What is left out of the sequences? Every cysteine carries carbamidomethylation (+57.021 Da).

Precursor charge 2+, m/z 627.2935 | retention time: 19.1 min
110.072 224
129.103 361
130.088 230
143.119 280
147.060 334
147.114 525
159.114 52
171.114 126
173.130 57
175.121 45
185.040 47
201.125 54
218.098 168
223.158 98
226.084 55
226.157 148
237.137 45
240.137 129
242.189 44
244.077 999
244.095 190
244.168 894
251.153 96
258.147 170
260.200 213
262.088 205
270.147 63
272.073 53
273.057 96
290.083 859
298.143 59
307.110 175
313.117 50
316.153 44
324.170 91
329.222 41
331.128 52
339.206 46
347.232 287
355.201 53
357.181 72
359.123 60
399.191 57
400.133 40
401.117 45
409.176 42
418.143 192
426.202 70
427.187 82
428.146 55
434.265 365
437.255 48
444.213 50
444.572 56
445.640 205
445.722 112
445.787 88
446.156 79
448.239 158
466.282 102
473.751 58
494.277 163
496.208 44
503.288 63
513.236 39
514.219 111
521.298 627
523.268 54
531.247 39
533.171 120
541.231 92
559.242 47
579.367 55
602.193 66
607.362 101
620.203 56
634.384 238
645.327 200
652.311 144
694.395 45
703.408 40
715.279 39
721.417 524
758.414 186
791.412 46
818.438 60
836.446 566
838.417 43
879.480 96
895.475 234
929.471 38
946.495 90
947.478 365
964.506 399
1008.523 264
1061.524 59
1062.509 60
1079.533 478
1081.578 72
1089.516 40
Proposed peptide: [Carbamyl]-MDQDSLSSSLK
Reliability: 90%
Lower-ranked matches: nothing close
Calculated monoisotopic mass: 1252.5605 Da; Precursor error: +9.5 ppm; Organism: Homo sapiens; Measured neutral mass: 1252.572 Da
Interpreted peaks:
m/z 129.103: y_1-H2O
m/z 130.088: y_1-NH3
m/z 147.060: a_1
m/z 147.114: y_1
m/z 173.130: int. SL-CO
m/z 201.125: int. SL
m/z 242.189: y_2-H2O
m/z 244.095: int. DQ
m/z 260.200: y_2
m/z 262.088: a_2
m/z 272.073: b_2-H2O
m/z 290.083: b_2
m/z 298.143: int. DSL-H2O
m/z 313.117: int. QDS-H2O
m/z 316.153: int. DSL
m/z 329.222: y_3-H2O
m/z 331.128: int. QDS
m/z 347.232: y_3
m/z 359.123: int. DQD
m/z 400.133: b_3-H2O
m/z 401.117: b_3-NH3
m/z 418.143: b_3
m/z 434.265: y_4
m/z 444.213: int. QDSL
m/z 446.156: int. DQDS
m/z 473.751: y_9-H2O 2+
m/z 503.288: y_5-H2O
m/z 521.298: y_5
m/z 533.171: b_4
m/z 602.193: b_5-H2O
m/z 620.203: b_5
m/z 634.384: y_6
m/z 703.408: y_7-H2O
m/z 715.279: b_6-H2O
m/z 721.417: y_7
m/z 818.438: y_8-H2O
m/z 836.446: y_8
m/z 946.495: y_9-H2O
m/z 947.478: y_9-NH3
m/z 964.506: y_9
m/z 1061.524: y_10-H2O
m/z 1062.509: y_10-NH3
m/z 1079.533: y_10

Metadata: The sample was sourced from Homo sapiens. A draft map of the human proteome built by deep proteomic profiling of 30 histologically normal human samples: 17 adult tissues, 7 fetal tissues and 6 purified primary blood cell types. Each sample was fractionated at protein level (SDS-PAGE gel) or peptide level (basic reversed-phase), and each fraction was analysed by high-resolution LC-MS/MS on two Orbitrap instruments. Recorded for this sample: clinical group: histologically normal; time: fetal; material: testis; extract: SDS-PAGE gel protein fractionation; method: gel fractionation, LTQ Orbitrap Velos; fraction: 13. Proteins were digested with trypsin. The fragmentation method was HCD.